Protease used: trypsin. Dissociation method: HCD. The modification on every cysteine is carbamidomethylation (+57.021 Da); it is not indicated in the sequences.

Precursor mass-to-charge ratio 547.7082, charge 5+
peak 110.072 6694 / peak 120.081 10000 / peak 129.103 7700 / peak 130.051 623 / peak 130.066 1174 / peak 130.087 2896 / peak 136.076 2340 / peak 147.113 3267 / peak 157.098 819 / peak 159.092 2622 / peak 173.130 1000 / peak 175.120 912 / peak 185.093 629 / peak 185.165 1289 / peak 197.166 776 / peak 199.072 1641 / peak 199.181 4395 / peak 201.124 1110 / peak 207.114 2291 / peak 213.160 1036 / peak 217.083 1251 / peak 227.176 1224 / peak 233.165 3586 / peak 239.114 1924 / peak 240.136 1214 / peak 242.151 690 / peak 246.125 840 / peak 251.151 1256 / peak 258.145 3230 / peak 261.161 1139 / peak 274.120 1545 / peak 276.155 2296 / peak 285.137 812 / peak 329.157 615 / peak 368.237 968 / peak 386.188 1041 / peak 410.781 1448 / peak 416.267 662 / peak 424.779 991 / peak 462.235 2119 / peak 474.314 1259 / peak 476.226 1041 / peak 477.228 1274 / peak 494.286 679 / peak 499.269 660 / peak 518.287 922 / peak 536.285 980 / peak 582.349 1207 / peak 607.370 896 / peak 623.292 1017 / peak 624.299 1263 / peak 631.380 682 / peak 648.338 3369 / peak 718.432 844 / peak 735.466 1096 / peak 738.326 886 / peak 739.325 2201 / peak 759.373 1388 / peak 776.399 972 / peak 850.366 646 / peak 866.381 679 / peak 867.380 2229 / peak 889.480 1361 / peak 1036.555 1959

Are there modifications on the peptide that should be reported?
None to report.

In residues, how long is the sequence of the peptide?
Its length is 23 residues.

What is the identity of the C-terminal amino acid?
Lysine (K).

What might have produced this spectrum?
- KISRIHLVSEPSITHFLQVSWEK (prob. 99%)

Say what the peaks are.
120.081 = imm F, 129.103 = y1-H2O+, 110.072 = imm H, 233.165 = internal FL-CO, 648.338 = y5+, 147.113 = y1+, 258.145 = y2-H2O+, 130.087 = y1-NH3+, 159.092 = imm W, 276.155 = y2+, 462.235 = y3+, 1036.555 = y8+, 239.114 = internal TH, 199.072 = internal SE-H2O, 274.120 = internal SW, 759.373 = y6-NH3+, 889.480 = y7+, 185.165 = internal LV-CO, 474.314 = b8++, 251.151 = internal IH, 217.083 = internal SE, 582.349 = b10++, 130.066 = y2-NH3++, 261.161 = internal FL, 201.124 = internal IS, 735.466 = b6+, 213.160 = internal LV, 173.130 = internal IS-CO, 424.779 = b7++, 536.285 = internal PSITH, 776.399 = y6+, 368.237 = b6++, 718.432 = b6-NH3+, 246.125 = internal SW-CO, 157.098 = internal PS-CO, 285.137 = internal HF, 242.151 = internal LQ, 494.286 = internal SRIH, 416.267 = b7-NH3++, 499.269 = internal ITHF, 185.093 = internal PS

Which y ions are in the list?
y1, y2, y3, y5, y6, y7 and y8.

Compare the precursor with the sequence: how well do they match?
Calculated m/z 547.7066 implies an error of +2.9 ppm.

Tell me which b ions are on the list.
b6, b7, b8 and b10.